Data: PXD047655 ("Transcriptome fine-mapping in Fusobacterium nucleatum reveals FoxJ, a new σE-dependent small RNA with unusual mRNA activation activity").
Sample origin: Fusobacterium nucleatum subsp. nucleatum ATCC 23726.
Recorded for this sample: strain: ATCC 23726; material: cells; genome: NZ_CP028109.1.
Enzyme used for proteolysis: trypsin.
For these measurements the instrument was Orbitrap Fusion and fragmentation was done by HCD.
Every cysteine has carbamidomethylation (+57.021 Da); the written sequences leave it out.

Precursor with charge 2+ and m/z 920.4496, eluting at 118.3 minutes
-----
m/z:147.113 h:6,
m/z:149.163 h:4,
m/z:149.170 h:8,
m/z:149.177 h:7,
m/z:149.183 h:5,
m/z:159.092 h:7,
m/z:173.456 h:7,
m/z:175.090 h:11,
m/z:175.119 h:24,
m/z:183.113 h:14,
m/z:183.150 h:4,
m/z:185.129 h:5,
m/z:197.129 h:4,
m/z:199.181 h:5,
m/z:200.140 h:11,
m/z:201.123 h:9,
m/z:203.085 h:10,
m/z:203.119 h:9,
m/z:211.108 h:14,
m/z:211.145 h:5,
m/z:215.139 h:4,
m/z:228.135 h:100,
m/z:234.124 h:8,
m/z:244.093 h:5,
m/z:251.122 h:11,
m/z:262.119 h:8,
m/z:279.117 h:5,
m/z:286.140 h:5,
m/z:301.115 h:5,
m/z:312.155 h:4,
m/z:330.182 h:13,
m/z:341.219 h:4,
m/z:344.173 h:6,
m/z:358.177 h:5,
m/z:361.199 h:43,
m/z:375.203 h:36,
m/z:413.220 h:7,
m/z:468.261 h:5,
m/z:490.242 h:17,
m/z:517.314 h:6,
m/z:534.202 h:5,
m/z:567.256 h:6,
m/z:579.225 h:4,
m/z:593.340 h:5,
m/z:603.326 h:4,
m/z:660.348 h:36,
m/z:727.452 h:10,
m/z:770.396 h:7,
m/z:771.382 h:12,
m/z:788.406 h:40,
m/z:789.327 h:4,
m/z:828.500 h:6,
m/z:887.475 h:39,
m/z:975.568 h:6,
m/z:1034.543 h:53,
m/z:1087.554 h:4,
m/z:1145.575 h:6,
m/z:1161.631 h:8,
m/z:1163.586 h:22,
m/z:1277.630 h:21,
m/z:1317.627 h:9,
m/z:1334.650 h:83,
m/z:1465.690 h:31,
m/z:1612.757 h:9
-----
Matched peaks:
* 228.135 = b2
* 1334.650 = y11
* 1034.543 = y8
* 361.199 = y2
* 788.406 = y6
* 887.475 = y7
* 660.348 = y5
* 375.203 = b3
* 1465.690 = y12
* 175.119 = y1
* 1163.586 = y9
* 1277.630 = y10
* 490.242 = y3
* 211.108 = b2-NH3
* 771.382 = y6-NH3
* 200.140 = a2
* 251.122 = FM-CO internal
* 1612.757 = y13
* 1317.627 = y11-NH3
* 234.124 = NF-CO internal
* 262.119 = NF internal
* 770.396 = y6-H2O
* 159.092 = W immonium
* 1145.575 = y9-H2O
* 344.173 = y2-NH3
* 358.177 = b3-NH3
* 279.117 = FM internal
* 244.093 = NE internal
* 301.115 = GNE internal
* 789.327 = b7-NH3
* 603.326 = y4
Proposed sequence: LNFMGNEFVQGLEWR, very high
Elemental formula: C84H122N22O23S
Matched intensity: 76%
Taxon: Fusobacterium nucleatum
Order not shown by the fragments: L1-N2